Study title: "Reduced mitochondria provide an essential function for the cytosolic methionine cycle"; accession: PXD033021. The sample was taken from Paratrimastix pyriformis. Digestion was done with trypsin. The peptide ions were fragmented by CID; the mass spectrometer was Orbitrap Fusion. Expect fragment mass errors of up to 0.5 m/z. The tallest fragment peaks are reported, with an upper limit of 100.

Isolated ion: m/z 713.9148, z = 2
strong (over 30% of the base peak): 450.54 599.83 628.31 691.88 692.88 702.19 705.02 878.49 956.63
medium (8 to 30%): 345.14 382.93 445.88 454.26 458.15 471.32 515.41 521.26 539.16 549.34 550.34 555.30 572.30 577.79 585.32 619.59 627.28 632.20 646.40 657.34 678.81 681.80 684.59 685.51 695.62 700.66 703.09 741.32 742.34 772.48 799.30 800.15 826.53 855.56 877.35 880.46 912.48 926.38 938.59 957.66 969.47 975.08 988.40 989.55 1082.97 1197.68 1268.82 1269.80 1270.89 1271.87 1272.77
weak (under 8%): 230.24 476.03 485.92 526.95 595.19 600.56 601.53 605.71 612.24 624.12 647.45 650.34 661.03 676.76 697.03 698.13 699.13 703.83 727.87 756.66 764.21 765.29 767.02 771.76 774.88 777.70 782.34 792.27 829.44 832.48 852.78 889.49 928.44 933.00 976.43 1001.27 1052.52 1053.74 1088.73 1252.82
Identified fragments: 471.32 = y_4, 572.30 = y_5 +T, 685.51 = y_6 +L, 799.30 = y_7 +N, 912.48 = y_8 +I, 969.47 = y_9 +G, 345.14 = b_1 +[TMT6plex]-D, 458.15 = b_2 +L, 515.41 = b_3 +G, 628.31 = b_4 +I, 742.34 = b_5 +N, 855.56 = b_6 +L, 956.63 = b_7 +T, 1053.74 = b_8 +P, 1252.82 = b_10 +AQ, 454.26 = y_4-NH3, 555.30 = y_5-NH3, 782.34 = y_7-NH3, 938.59 = b_7-H2O, 705.02 = prec-H2O(2+), 800.15 = y_7 13C, 957.66 = b_7 13C
Candidates: {"[TMT6plex]-DLGINLTPAQR": "99%"}
Chemical formula: C59[13C]4H108N17[15N]O19 | Precursor error: +0.5 ppm | Explained intensity: 29% | Bonds covered: 9 of 10 | Protein: Calcyphosin protein (PAPYR_9772, A0ABQ8U7I7) | Residues: 48-58 | Precursor neutral mass: 1425.815 Da | Residues the ladder does not order: A9-Q10